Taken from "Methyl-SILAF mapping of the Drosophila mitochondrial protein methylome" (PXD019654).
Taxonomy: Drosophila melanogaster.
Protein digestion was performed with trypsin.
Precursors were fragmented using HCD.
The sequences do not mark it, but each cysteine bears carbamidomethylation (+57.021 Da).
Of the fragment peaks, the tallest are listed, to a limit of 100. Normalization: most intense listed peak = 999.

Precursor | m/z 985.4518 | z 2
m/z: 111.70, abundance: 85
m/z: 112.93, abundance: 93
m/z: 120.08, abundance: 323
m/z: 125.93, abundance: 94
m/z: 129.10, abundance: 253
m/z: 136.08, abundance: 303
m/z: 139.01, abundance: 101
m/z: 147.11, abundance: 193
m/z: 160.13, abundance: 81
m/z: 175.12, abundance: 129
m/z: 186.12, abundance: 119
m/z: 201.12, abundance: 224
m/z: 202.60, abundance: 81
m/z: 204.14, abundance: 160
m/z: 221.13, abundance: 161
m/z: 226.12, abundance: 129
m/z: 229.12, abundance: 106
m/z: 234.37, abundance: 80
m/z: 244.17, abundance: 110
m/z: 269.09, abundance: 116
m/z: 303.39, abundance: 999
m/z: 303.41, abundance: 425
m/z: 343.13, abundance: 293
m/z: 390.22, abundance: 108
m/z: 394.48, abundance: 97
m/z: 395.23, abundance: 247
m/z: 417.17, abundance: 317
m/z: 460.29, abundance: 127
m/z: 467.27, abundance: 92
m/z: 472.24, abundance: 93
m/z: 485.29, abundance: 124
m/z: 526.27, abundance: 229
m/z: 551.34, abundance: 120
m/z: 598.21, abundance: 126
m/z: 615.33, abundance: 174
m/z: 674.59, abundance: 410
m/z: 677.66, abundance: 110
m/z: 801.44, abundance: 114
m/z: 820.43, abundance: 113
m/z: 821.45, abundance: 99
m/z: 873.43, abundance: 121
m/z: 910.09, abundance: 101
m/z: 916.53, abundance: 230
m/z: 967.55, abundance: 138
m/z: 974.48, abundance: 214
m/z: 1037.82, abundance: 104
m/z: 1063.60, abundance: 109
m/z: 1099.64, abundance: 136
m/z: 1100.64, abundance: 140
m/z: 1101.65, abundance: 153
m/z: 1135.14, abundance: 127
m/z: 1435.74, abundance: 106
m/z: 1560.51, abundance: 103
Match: EVFDGYDGLTSGNGPAWGK
ID confidence: highly likely
Modified residues: none; Chemical formula: C88H124N22O30; Explained intensity: 27%; Bond coverage: 7 of 18; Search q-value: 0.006; Protein match: Probable cytochrome P450 12e1, mitochondrial (Cyp12e1, Q9VGZ0); Precursor neutral mass: 1968.889 Da; Order not shown by the fragments: E1-V2, F3-L9, S11-N13, G14-A16
Marked peaks:
imm F: 120.08
y1-18: 129.10
imm Y: 136.08
y1: 147.11
y2-18: 186.12
a2: 201.12
y2: 204.14
int GPA: 226.12
b2: 229.12
y3: 390.22
y6: 615.33
y9: 873.43
y10: 974.48